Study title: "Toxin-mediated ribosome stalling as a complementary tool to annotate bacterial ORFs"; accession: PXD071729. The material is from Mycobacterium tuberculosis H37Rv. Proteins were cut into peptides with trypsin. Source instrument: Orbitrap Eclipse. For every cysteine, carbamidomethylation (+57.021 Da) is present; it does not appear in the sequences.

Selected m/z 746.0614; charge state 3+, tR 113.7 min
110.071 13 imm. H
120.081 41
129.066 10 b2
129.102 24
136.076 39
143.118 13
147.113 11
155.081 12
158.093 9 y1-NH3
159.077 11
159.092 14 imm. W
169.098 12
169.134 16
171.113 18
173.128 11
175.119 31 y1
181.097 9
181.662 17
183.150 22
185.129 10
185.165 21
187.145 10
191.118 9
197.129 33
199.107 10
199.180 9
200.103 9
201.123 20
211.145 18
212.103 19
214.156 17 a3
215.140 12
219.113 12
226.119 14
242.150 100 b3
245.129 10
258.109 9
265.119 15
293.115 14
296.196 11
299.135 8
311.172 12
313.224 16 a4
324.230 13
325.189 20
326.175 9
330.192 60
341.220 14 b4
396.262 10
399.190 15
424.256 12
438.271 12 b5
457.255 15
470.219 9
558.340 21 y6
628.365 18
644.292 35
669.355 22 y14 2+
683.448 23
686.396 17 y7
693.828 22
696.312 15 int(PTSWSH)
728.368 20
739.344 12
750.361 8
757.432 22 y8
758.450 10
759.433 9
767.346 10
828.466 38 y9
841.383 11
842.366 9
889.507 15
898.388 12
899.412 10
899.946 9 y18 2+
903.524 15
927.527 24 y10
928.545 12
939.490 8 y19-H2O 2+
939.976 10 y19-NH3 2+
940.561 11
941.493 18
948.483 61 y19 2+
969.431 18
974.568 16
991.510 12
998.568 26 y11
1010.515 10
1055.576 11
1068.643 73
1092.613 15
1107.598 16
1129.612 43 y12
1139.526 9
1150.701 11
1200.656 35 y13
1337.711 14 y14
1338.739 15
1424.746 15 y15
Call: GALVPTSWSHAMAVAAQGLAAAR
Certainty: very high, 99%
Other candidates: none
Modifications: none
Molecular formula: C98H158N30O28S
Calculated monoisotopic mass: 2235.1583 Da
Matched intensity: 34%
Bond coverage: 15 of 22
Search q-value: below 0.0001
Order not fixed by the main ion series: G1-A2, T6-W8, G18-A22